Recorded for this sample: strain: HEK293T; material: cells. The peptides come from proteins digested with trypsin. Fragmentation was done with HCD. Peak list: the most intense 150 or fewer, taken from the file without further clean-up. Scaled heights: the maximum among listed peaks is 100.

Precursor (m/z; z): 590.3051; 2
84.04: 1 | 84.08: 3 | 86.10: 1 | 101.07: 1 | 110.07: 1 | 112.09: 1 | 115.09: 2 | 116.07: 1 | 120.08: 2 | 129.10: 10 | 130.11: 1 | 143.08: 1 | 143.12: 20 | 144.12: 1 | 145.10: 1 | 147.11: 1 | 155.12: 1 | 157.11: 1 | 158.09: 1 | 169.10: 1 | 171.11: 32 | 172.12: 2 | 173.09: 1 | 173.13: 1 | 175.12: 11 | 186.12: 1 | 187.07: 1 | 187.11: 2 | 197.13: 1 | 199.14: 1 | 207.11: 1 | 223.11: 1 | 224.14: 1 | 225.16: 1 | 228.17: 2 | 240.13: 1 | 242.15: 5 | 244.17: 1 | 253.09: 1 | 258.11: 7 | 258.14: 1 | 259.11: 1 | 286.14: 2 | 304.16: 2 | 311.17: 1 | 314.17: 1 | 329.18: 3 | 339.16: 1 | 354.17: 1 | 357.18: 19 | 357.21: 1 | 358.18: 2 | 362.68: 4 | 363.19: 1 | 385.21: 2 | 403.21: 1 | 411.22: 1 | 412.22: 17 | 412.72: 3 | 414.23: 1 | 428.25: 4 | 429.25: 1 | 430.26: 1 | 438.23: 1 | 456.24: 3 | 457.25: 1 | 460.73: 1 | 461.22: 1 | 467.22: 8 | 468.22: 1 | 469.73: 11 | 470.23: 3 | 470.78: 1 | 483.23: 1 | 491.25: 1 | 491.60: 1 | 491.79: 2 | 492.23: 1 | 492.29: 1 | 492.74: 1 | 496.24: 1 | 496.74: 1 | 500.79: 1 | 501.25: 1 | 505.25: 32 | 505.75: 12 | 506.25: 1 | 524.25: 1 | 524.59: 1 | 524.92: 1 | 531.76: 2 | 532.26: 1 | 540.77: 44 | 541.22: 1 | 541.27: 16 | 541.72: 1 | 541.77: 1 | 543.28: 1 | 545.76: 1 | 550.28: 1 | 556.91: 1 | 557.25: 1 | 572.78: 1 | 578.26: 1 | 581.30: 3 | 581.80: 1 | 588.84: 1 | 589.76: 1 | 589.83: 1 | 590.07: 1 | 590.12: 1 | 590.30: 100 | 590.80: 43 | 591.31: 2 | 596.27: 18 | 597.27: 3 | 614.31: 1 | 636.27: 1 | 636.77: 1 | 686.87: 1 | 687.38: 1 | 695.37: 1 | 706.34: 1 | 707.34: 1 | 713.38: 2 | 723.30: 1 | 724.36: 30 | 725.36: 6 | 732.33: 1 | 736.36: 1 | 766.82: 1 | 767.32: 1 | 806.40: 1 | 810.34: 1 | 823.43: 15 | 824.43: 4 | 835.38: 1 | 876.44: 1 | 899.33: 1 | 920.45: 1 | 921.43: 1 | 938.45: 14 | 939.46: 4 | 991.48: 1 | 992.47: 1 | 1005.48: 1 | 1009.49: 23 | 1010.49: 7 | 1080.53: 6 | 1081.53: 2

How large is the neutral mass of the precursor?
In daltons, 1178.596, from (m/z − 1.00728) × 2.

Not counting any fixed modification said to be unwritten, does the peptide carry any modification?
The answer is no.

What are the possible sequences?
VAADVKEYER (0.99)

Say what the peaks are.
84.04 = imm E-18, 84.08 = imm K-17, 112.09 = imm R-17, 115.09 = int AA-28, 143.08 = int AA, 143.12 = a2, 144.12 = a2 M+1, 157.11 = y1-18, 158.09 = y1-17, 171.11 = b2, 172.12 = b2 M+1, 175.12 = y1, 187.07 = int AD, 224.14 = b3-18, 228.17 = int VK, 240.13 = int KE-18, 242.15 = b3, 258.11 = int AAD, 258.14 = int KE, 259.11 = int AAD M+1, 286.14 = int ADV, 304.16 = y2, 329.18 = a4, 339.16 = b4-18, 354.17 = y5-17^2+, 357.18 = b4, 357.21 = int VKE, 358.18 = b4 M+1, 362.68 = y5^2+, 363.19 = y5^2+ M+1, 403.21 = y6-18^2+, 412.22 = y6^2+, 412.72 = y6^2+ M+1, 414.23 = int ADVK, 428.25 = a5, 429.25 = a5 M+1, 438.23 = b5-18, 456.24 = b5, 457.25 = b5 M+1, 460.73 = y7-18^2+, 461.22 = y7-17^2+, 467.22 = y3, 468.22 = y3 M+1, 469.73 = y7^2+, 470.23 = y7^2+ M+1, 496.24 = y8-18^2+, 496.74 = y8-17^2+, 505.25 = y8^2+, 505.75 = y8^2+ M+1, 506.25 = y8^2+ M+2, 531.76 = y9-18^2+, 532.26 = y9-18^2+ M+1, 540.77 = y9^2+, 541.27 = y9^2+ M+1, 541.77 = y9^2+ M+2, 578.26 = y4-18, 581.30 = parent-18^2+, 581.80 = parent-18^2+ M+1, 590.30 = parent^2+, 590.80 = parent^2+ M+1, 591.31 = parent^2+ M+2, 596.27 = y4, 597.27 = y4 M+1, 695.37 = b7-18, 706.34 = y5-18, 707.34 = y5-17, 713.38 = b7, 724.36 = y5, 725.36 = y5 M+1, 806.40 = y6-17, 823.43 = y6, 824.43 = y6 M+1, 876.44 = b8, 920.45 = y7-18, 921.43 = y7-17, 938.45 = y7, 939.46 = y7 M+1, 991.48 = y8-18, 992.47 = y8-17, 1005.48 = b9, 1009.49 = y8, 1010.49 = y8 M+1, 1080.53 = y9, 1081.53 = y9 M+1

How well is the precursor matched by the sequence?
m/z calculated: 590.3039. Resulting error: +2.1 ppm.

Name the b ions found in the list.
b2, b3, b4, b5, b7, b8 and b9.